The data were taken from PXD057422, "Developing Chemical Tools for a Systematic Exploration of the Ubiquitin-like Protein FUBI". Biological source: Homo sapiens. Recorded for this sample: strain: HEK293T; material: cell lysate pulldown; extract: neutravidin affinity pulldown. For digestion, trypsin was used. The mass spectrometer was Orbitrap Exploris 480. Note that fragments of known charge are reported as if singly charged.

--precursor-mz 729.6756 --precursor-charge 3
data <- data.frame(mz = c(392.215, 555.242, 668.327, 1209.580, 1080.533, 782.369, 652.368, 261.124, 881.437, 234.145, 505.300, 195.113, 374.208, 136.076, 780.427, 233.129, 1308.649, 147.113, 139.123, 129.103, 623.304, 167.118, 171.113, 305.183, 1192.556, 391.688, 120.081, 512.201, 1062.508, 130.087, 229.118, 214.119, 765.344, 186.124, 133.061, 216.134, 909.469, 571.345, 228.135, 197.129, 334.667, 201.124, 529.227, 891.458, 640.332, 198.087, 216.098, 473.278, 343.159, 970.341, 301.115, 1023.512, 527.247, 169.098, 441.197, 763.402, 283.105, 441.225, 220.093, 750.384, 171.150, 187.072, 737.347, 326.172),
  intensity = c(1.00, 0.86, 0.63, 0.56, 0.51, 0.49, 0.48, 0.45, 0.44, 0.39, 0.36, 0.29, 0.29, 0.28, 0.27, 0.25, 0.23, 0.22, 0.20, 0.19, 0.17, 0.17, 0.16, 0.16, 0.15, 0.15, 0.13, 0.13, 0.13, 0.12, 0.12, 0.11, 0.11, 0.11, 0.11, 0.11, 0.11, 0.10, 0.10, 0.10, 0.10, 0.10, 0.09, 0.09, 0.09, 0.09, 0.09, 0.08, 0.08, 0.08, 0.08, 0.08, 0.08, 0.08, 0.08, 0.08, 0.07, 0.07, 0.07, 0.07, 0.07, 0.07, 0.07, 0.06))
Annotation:
y1 +K: 147.113
y2 +S: 234.145
y3 +A: 305.183
y4 +S: 392.215
y5 +I: 505.300
y6 +F: 652.368
y7 +Q: 780.427
y8 +E: 909.469
y9 +N: 1023.512
y10 +G: 1080.533
y11 +E: 1209.580
y12 +V: 1308.649
b2 +LG: 171.113
y1-H2O: 129.103
y1-NH3: 130.087
y2-H2O: 216.134
y4-H2O: 374.208
y7-NH3: 763.402
y8-H2O: 891.458
y11-NH3: 1192.556
internal-NV-CO: 186.124
internal-EG: 187.072
internal-IS: 201.124
internal-NV: 214.119
internal-NI: 228.135
internal-VE: 229.118
internal-EGN-H2O: 283.105
internal-EGN: 301.115
internal-DNI: 343.159
Imm-F: 120.081
What it could be:
  LGEDNINVVEGNEQFISASK plus an aluminium ion in place of three protons (+23.958 Da), site not determined	probable
Protein match: Serine protease 1 (PRSS1, P00760)
Protein positions: 73-92
Measured neutral mass: 2186.005 Da